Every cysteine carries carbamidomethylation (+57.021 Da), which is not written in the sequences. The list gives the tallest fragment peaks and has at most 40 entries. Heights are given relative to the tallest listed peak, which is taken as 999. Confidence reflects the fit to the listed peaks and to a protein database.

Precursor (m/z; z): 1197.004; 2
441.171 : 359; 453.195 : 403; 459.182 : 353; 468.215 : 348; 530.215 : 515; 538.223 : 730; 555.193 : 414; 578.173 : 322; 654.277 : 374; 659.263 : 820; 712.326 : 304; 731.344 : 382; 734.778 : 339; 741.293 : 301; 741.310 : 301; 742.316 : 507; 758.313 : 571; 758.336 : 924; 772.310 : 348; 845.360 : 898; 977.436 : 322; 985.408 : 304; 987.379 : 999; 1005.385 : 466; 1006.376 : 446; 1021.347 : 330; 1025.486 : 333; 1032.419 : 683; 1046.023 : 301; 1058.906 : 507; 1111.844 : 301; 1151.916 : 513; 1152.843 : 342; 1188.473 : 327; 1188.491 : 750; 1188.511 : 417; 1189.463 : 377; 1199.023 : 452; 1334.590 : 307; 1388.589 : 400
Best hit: NSQEAEVSCPFIDNTYSCSGK
Conf.: 0.90
Calculated monoisotopic mass: 2391.9947 Da
Share of listed intensity explained: 45%
Backbone bonds with an ion: 8 of 20
Source protein: RanBP-type and C3HC4-type zinc finger-containing protein 1 (RBCK1, Q9BYM8)
Position in protein: 315-335
Taxon: Homo sapiens
Measured neutral mass: 2391.993 Da
Residues the ladder does not order: N1-Q3, P10-Y16, S17-K21
Fragment assignments: 987.379 b9-H2O, 758.336 b7, 845.360 b8, 659.263 b6, 1188.491 precursor-NH3 2+, 538.223 y5, 1032.419 y18 2+, 530.215 b5, 1005.385 b9, 1388.589 y12, 441.171 b4-H2O, 459.182 b4, 741.310 b7-NH3

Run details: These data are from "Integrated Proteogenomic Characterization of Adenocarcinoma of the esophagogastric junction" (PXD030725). Sampled organism(s): Homo sapiens. Sample conditions: material: esophagogastric junction tissue. Enzyme used for proteolysis: trypsin. Spectra were acquired on autoflex.